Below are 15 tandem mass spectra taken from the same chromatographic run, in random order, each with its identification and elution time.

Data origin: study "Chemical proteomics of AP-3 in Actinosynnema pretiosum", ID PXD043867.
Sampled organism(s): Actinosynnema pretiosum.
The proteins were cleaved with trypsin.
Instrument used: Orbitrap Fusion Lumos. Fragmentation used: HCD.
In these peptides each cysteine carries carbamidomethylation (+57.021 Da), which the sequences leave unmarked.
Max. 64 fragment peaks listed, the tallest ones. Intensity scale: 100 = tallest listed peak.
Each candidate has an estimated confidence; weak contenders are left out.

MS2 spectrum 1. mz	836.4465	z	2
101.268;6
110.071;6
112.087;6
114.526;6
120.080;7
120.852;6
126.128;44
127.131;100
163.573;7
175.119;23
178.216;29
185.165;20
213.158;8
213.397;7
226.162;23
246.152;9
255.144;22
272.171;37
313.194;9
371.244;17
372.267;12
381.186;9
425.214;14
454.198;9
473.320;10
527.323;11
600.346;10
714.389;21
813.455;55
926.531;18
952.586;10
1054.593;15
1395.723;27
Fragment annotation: 175.119 is y(1), 272.171 is y(2), 371.244 is y(3), 600.346 is y(5), 714.389 is y(6), 813.455 is y(7), 926.531 is y(8), 1054.593 is y(9), 213.158 is b(2), 255.144 is y(2)-NH3, 1395.723 is y(14)-CH4SO, 185.165 is a(2), 112.087 is imm. R-NH3
Ranking:
1. LVGGGSM[+15.9949]QIVNQTVPR: firm, 99%
Eluted at 28.7 min

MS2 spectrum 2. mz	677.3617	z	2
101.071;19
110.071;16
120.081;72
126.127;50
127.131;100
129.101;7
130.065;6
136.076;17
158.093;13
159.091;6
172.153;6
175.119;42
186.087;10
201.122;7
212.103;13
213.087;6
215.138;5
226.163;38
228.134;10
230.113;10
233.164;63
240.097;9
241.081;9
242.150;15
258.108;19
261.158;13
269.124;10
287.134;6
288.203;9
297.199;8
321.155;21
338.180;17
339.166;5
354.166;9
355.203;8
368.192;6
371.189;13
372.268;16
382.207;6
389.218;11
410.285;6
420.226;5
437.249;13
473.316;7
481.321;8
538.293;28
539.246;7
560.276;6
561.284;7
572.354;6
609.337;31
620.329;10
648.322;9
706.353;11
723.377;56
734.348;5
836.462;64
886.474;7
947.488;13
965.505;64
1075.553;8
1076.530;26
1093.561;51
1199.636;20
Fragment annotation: 175.119 is y(1), 338.180 is y(2), 437.249 is y(3), 538.293 is y(4), 609.337 is y(5), 723.377 is y(6), 836.462 is y(7), 965.505 is y(8), 1093.561 is y(9), 261.158 is b(2), 389.218 is b(3), 158.093 is y(1)-NH3, 321.155 is y(2)-NH3, 420.226 is y(3)-NH3, 706.353 is y(6)-NH3, 947.488 is y(8)-H2O, 1075.553 is y(9)-H2O, 1076.530 is y(9)-NH3, 233.164 is a(2), 186.087 is int NA, 201.122 is int TV, 228.134 is int LN, 230.113 is int QE-CO, 240.097 is int QE-H2O, 242.150 is int LQ, 258.108 is int QE, 269.124 is int NAT-H2O, 287.134 is int NAT, 371.189 is int LQE, 101.071 is imm. Q, 120.081 is imm. F, 136.076 is imm. Y
Ranking:
1. FLQELNATVYR: firm, 99%
Eluted at 37.4 min

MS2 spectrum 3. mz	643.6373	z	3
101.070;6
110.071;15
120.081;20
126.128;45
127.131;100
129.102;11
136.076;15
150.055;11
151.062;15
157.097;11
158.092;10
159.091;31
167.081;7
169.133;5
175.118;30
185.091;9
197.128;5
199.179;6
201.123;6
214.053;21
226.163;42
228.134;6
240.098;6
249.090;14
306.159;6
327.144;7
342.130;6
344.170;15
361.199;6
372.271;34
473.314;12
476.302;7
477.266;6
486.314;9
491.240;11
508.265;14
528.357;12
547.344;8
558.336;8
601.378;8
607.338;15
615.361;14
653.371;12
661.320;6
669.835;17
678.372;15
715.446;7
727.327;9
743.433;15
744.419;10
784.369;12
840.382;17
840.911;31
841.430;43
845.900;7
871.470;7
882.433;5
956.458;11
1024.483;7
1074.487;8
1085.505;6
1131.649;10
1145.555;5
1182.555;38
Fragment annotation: 175.118 is y(1), 361.199 is y(2), 508.265 is y(3), 607.338 is y(4), 678.372 is y(5), 841.430 is y(6), 956.458 is y(7), 1085.505 is y(8), 1182.555 is y(9), 669.835 is y(10) 2+, 784.369 is y(12) 2+, 840.911 is y(13) 2+, 249.090 is b(2), 158.092 is y(1)-NH3, 491.240 is y(3)-NH3, 661.320 is y(10)-NH3 2+, 185.091 is b(2)-CH4SO, 342.130 is int PED, 120.081 is imm. F, 136.076 is imm. Y, 159.091 is imm. W
Ranking:
1. TM[+15.9949]LNDRPEDYAVFWR: firm, 99%
Eluted at 41.4 min

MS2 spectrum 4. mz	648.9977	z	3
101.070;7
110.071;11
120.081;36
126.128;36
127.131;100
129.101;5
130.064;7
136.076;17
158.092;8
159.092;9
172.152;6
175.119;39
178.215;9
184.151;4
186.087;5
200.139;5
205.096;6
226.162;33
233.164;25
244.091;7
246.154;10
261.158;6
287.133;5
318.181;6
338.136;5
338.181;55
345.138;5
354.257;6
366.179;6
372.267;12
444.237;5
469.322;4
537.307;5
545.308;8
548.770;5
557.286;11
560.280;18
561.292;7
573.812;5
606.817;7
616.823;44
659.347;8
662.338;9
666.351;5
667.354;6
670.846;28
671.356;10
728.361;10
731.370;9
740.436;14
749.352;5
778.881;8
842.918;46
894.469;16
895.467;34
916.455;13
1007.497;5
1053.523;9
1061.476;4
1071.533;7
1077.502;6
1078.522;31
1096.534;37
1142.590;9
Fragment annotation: 175.119 is y(1), 545.308 is y(5), 731.370 is y(7), 444.237 is y(8) 2+, 557.286 is y(10) 2+, 606.817 is y(11) 2+, 670.846 is y(12) 2+, 728.361 is y(13) 2+, 778.881 is y(14) 2+, 842.918 is y(16) 2+, 916.455 is y(17) 2+, 261.158 is b(2), 318.181 is b(3), 158.092 is y(1)-NH3, 287.133 is y(2)-NH3, 1096.534 is y(10)-NH3, 548.770 is y(10)-NH3 2+, 662.338 is y(12)-NH3 2+, 233.164 is a(2), 345.138 is int TDQ, 101.070 is imm. Q, 120.081 is imm. F
Ranking:
1. LFGATDQVPERGEAAVER: firm, 99%
Eluted at 29.8 min

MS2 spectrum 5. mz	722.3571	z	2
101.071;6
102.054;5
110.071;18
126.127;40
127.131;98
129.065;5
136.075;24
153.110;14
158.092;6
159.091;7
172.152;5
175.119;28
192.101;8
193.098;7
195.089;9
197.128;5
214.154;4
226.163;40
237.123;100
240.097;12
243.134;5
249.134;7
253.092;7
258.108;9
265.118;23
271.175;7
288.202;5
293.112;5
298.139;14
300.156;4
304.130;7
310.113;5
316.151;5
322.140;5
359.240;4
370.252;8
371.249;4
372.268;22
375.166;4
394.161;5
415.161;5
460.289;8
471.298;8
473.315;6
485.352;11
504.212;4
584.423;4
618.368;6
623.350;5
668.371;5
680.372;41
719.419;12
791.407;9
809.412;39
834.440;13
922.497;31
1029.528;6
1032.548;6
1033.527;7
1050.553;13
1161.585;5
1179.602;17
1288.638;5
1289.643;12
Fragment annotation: 175.119 is y(1), 288.202 is y(2), 359.240 is y(3), 460.289 is y(4), 623.350 is y(5), 680.372 is y(6), 809.412 is y(7), 922.497 is y(8), 1050.553 is y(9), 1179.602 is y(10), 265.118 is b(2), 394.161 is b(3), 158.092 is y(1)-NH3, 271.175 is y(2)-NH3, 791.407 is y(7)-H2O, 1032.548 is y(9)-H2O, 1033.527 is y(9)-NH3, 1161.585 is y(10)-H2O, 504.212 is b(4)-H2O, 237.123 is a(2), 240.097 is int EQ-H2O, 243.134 is int LE, 258.108 is int EQ, 293.112 is int YE, 300.156 is int LEG, 304.130 is int GYT-H2O, 322.140 is int GYT, 101.071 is imm. Q, 102.054 is imm. E, 136.075 is imm. Y
Ranking:
1. TYEQLEGYTALR: firm, 99%
Eluted at 35.7 min

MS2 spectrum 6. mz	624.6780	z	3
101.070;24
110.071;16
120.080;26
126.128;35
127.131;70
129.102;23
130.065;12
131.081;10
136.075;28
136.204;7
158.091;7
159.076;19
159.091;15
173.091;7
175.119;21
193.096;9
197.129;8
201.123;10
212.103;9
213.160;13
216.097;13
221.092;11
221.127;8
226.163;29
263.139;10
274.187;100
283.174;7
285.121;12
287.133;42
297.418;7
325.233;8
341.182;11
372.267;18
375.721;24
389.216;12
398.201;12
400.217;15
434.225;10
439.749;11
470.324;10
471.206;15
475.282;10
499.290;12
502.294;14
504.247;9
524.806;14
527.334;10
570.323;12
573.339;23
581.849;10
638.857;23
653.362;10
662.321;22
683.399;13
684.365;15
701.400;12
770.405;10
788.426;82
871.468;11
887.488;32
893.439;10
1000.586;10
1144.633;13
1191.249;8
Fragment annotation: 175.119 is y(1), 274.187 is y(2), 389.216 is y(3), 502.294 is y(4), 573.339 is y(5), 701.400 is y(6), 788.426 is y(7), 887.488 is y(8), 1000.586 is y(9), 1144.633 is y(11), 159.076 is b(2), 287.133 is b(3), 400.217 is b(4), 499.290 is b(5), 570.323 is b(6), 158.091 is y(1)-NH3, 684.365 is y(6)-NH3, 770.405 is y(7)-H2O, 131.081 is a(2), 201.123 is int SL, 213.160 is int LV, 216.097 is int SQ, 101.070 is imm. Q
Ranking:
1. SAQLVASAGSLVSQALDVR: firm, 99%
Eluted at 51.9 min

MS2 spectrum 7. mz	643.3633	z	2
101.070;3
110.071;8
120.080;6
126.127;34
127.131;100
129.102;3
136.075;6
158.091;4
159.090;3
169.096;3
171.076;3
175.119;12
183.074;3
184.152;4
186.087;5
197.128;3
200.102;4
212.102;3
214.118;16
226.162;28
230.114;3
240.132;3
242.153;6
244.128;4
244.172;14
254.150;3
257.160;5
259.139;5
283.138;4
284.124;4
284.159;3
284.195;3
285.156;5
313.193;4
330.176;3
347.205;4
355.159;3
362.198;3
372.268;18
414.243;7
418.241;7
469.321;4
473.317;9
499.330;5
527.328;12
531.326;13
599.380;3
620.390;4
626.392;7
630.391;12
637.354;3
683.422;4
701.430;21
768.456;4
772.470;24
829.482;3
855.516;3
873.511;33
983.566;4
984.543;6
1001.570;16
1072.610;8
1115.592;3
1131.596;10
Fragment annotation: 175.119 is y(1), 347.205 is y(3), 418.241 is y(4), 531.326 is y(5), 630.391 is y(6), 701.430 is y(7), 772.470 is y(8), 873.511 is y(9), 1001.570 is y(10), 1072.610 is y(11), 214.118 is b(3), 285.156 is b(4), 158.091 is y(1)-NH3, 259.139 is y(2)-NH3, 330.176 is y(3)-NH3, 683.422 is y(7)-H2O, 855.516 is y(9)-H2O, 983.566 is y(10)-H2O, 984.543 is y(10)-NH3, 257.160 is a(4), 244.128 is int TAA, 284.195 is int AVL, 101.070 is imm. Q
Ranking:
1. GGVAQTAAVLAATR: firm, 99%
Eluted at 32.7 min

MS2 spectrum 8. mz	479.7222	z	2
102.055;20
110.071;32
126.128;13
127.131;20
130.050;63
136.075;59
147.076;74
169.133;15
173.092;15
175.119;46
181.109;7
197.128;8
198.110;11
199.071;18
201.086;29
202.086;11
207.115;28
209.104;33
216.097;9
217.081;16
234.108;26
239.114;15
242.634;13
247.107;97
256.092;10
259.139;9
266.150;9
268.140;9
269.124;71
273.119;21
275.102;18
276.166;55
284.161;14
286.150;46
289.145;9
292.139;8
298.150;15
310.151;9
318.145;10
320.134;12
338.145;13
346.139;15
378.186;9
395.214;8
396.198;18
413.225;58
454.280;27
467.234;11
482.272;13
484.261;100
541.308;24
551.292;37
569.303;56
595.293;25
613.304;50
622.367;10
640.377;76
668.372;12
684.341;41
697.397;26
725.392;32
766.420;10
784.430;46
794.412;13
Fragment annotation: 175.119 is y(1), 276.166 is y(2), 413.225 is y(3), 484.261 is y(4), 242.634 is y(4) 2+, 613.304 is y(5), 684.341 is y(6), 275.102 is b(2), 346.139 is b(3), 259.139 is y(2)-NH3, 395.214 is y(3)-H2O, 396.198 is y(3)-NH3, 467.234 is y(4)-NH3, 595.293 is y(5)-H2O, 298.150 is y(5)-H2O 2+, 247.107 is a(2), 318.145 is a(3), 292.139 is int AHT-H2O, 310.151 is int AHT, 320.134 is int EAH-H2O, 338.145 is int EAH, 102.055 is imm. E, 110.071 is imm. H, 136.075 is imm. Y
Ranking:
1. [-17.0265]-QYAEAHTR: firm, 99%
Eluted at 14.7 min

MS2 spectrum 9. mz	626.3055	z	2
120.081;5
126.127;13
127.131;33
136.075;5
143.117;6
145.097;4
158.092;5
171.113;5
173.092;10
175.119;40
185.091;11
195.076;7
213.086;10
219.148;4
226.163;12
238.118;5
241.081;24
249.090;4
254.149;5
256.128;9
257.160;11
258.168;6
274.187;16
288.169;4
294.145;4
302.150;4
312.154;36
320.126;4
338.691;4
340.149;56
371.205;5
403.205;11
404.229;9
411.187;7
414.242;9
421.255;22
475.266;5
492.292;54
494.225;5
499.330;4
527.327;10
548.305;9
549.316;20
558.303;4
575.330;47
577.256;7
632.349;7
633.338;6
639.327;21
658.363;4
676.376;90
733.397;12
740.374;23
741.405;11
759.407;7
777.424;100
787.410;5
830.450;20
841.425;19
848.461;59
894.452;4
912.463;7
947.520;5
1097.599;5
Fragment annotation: 175.119 is y(1), 274.187 is y(2), 421.255 is y(3), 492.292 is y(4), 639.327 is y(5), 740.374 is y(6), 841.425 is y(7), 912.463 is y(8), 241.081 is b(2), 340.149 is b(3), 411.187 is b(4), 158.092 is y(1)-NH3, 257.160 is y(2)-NH3, 404.229 is y(3)-NH3, 475.266 is y(4)-NH3, 575.330 is y(5)-CH4SO, 676.376 is y(6)-CH4SO, 777.424 is y(7)-CH4SO, 848.461 is y(8)-CH4SO, 894.452 is y(8)-H2O, 494.225 is b(5)-H2O, 213.086 is a(2), 312.154 is a(3), 320.126 is int TM[+15.9949]A, 120.081 is imm. F
Ranking:
1. [-17.0265]-QEVATTM[+15.9949]AFVR: firm, 99%
Eluted at 35.5 min

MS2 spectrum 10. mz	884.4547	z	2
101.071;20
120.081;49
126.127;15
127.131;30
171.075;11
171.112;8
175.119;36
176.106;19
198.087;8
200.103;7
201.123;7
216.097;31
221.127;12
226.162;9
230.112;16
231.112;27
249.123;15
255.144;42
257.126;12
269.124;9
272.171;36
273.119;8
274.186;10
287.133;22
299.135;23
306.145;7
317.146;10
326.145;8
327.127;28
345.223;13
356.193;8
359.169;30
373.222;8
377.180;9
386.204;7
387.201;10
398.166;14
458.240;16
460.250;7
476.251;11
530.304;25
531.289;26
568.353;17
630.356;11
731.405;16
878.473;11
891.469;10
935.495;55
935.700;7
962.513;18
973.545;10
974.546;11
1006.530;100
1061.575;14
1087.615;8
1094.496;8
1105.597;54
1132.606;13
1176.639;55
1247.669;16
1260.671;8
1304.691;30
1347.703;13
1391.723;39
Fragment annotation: 175.119 is y(1), 272.171 is y(2), 373.222 is y(3), 460.250 is y(4), 531.289 is y(5), 630.356 is y(6), 731.405 is y(7), 878.473 is y(8), 935.495 is y(9), 1006.530 is y(10), 1105.597 is y(11), 1176.639 is y(12), 1247.669 is y(13), 1304.691 is y(14), 1391.723 is y(15), 249.123 is b(2), 377.180 is b(3), 255.144 is y(2)-NH3, 356.193 is y(3)-NH3, 231.112 is b(2)-H2O, 359.169 is b(3)-H2O, 221.127 is a(2), 171.112 is int AV, 198.087 is int QS-H2O, 200.103 is int GAA, 201.123 is int TV, 216.097 is int QS, 230.112 is int TQ, 273.119 is int QSG, 287.133 is int SGAA, 299.135 is int TQS-H2O, 306.145 is int GFT, 317.146 is int TQS, 101.071 is imm. Q, 120.081 is imm. F
Ranking:
1. FTQSGAAVAGFTVASTPR: firm, 99%
Eluted at 35.5 min

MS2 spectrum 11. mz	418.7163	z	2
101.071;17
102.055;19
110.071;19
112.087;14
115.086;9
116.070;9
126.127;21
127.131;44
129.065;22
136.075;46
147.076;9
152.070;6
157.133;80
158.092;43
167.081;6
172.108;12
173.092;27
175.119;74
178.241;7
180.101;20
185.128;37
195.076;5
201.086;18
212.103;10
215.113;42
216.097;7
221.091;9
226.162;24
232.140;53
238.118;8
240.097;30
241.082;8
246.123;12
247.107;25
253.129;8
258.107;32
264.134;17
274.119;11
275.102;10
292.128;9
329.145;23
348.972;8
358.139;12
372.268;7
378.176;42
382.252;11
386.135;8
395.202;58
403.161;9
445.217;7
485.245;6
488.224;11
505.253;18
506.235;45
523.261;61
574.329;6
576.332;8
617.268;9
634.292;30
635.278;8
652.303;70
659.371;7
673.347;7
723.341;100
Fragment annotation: 175.119 is y(1), 232.140 is y(2), 395.202 is y(3), 523.261 is y(4), 652.303 is y(5), 723.341 is y(6), 185.128 is b(2), 158.092 is y(1)-NH3, 215.113 is y(2)-NH3, 378.176 is y(3)-NH3, 505.253 is y(4)-H2O, 506.235 is y(4)-NH3, 634.292 is y(5)-H2O, 635.278 is y(5)-NH3, 157.133 is a(2), 173.092 is int AE-CO, 201.086 is int AE, 221.091 is int YG, 240.097 is int EQ-H2O, 258.107 is int EQ, 264.134 is int QY-CO, 292.128 is int QY, 329.145 is int AEQ, 101.071 is imm. Q, 102.055 is imm. E, 112.087 is imm. R-NH3, 136.075 is imm. Y
Ranking:
1. LAEQYGR: firm, 99%
Eluted at 15.0 min

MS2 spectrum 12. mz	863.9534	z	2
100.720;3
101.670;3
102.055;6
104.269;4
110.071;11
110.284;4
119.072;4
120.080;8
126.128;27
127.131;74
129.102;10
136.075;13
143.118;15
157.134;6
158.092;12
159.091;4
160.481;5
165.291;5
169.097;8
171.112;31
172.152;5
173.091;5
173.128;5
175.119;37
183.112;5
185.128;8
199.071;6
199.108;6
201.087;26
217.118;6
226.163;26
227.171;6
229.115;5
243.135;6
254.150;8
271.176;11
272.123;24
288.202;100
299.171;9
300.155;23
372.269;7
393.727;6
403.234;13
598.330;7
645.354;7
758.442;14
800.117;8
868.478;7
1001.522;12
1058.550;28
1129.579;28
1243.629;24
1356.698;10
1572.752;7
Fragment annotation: 175.119 is y(1), 288.202 is y(2), 403.234 is y(3), 645.354 is y(5), 758.442 is y(6), 1001.522 is y(9), 1058.550 is y(10), 1129.579 is y(11), 1243.629 is y(12), 1356.698 is y(13), 171.112 is b(2), 300.155 is b(3), 158.092 is y(1)-NH3, 271.176 is y(2)-NH3, 143.118 is a(2), 157.134 is int AL-CO, 173.091 is int AE-CO, 185.128 is int AL, 201.087 is int AE, 243.135 is int EL, 272.123 is int AEA, 299.171 is int ALN, 102.055 is imm. E
Ranking:
1. VAEALNAGGGELLEDIR: firm, 99%
Eluted at 42.8 min

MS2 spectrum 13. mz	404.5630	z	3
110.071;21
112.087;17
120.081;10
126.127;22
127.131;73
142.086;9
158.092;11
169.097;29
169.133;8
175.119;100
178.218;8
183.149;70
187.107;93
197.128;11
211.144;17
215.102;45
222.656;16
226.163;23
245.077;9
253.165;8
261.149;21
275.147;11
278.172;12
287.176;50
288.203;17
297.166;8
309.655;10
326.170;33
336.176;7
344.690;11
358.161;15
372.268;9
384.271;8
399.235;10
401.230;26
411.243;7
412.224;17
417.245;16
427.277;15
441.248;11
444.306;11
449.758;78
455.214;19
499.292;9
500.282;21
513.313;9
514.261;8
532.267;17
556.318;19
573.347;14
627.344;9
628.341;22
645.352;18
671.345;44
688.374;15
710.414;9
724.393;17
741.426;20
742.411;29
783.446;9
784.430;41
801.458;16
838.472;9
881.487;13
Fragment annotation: 175.119 is y(1), 444.306 is y(3), 222.656 is y(3) 2+, 573.347 is y(4), 287.176 is y(4) 2+, 688.374 is y(5), 344.690 is y(5) 2+, 801.458 is y(6), 401.230 is y(6) 2+, 449.758 is y(7) 2+, 499.292 is y(8) 2+, 215.102 is b(2), 158.092 is y(1)-NH3, 427.277 is y(3)-NH3, 556.318 is y(4)-NH3, 278.172 is y(4)-H2O 2+, 671.345 is y(5)-NH3, 336.176 is y(5)-NH3 2+, 783.446 is y(6)-H2O, 784.430 is y(6)-NH3, 881.487 is y(7)-NH3, 441.248 is y(7)-NH3 2+, 187.107 is a(2), 169.133 is int VP-CO, 183.149 is int PL-CO, 197.128 is int VP, 211.144 is int PL, 245.077 is int DE, 326.170 is int PLD, 358.161 is int LDE, 399.235 is int EIR, 455.214 is int PLDE, 514.261 is int DEIR, 724.393 is int PLDEIR, 112.087 is imm. R-NH3
Ranking:
1. VDVPLDEIRR: firm, 99%
Eluted at 29.6 min

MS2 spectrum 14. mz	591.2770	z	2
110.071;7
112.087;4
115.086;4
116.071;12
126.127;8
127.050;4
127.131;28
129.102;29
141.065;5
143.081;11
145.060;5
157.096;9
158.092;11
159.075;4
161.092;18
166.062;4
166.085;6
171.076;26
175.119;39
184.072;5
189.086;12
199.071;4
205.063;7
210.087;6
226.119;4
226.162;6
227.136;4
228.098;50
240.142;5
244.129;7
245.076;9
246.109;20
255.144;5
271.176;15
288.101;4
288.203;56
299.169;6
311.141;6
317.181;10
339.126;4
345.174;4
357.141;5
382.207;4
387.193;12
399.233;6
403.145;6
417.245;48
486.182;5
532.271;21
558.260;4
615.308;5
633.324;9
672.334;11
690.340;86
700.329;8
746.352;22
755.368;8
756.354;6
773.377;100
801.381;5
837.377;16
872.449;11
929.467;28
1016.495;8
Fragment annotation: 175.119 is y(1), 288.203 is y(2), 417.245 is y(3), 532.271 is y(4), 633.324 is y(5), 690.340 is y(6), 837.377 is y(7), 189.086 is b(2), 246.109 is b(3), 345.174 is b(4), 158.092 is y(1)-NH3, 271.176 is y(2)-NH3, 399.233 is y(3)-H2O, 615.308 is y(5)-H2O, 672.334 is y(6)-H2O, 773.377 is y(7)-CH4SO, 872.449 is y(8)-CH4SO, 929.467 is y(9)-CH4SO, 1016.495 is y(10)-CH4SO, 171.076 is b(2)-H2O, 228.098 is b(3)-H2O, 161.092 is a(2), 317.181 is a(4), 127.050 is int SG-H2O, 129.102 is int GV-CO, 141.065 is int GT-H2O, 145.060 is int SG, 157.096 is int GV, 159.075 is int GT, 205.063 is int M[+15.9949]G, 226.119 is int SGV-H2O, 244.129 is int SGV, 245.076 is int DE, 403.145 is int GTDE, 112.087 is imm. R-NH3
Ranking:
1. TSGVM[+15.9949]GTDELR: firm, 99%
Eluted at 18.7 min

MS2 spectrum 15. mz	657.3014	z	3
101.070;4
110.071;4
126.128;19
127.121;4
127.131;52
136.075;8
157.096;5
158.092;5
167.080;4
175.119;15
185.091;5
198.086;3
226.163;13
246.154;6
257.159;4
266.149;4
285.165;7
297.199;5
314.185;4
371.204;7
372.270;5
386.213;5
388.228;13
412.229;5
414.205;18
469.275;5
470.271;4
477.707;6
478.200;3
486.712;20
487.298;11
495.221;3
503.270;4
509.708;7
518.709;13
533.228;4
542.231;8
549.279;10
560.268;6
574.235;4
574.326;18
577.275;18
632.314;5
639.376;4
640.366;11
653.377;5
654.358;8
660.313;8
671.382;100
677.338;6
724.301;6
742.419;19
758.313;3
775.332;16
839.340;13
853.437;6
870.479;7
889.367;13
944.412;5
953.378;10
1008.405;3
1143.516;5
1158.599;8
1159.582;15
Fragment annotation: 175.119 is y(1), 388.228 is y(4), 487.298 is y(5), 574.326 is y(6), 671.382 is y(7), 742.419 is y(8), 870.479 is y(9), 285.165 is b(2), 414.205 is b(3), 577.275 is b(4), 724.301 is b(5), 839.340 is b(6), 953.378 is b(7), 158.092 is y(1)-NH3, 257.159 is y(2)-NH3, 314.185 is y(3)-NH3, 371.204 is y(4)-NH3, 470.271 is y(5)-NH3, 653.377 is y(7)-H2O, 654.358 is y(7)-NH3, 853.437 is y(9)-NH3, 660.313 is b(5)-CH4SO, 775.332 is b(6)-CH4SO, 386.213 is a(3), 549.279 is a(4), 157.096 is int VG, 167.080 is int PS-H2O, 185.091 is int PS, 101.070 is imm. Q, 136.075 is imm. Y
Ranking:
1. RQEYM[+15.9949]DNM[+15.9949]QAPSVGGVR: firm, 99%
Eluted at 20.2 min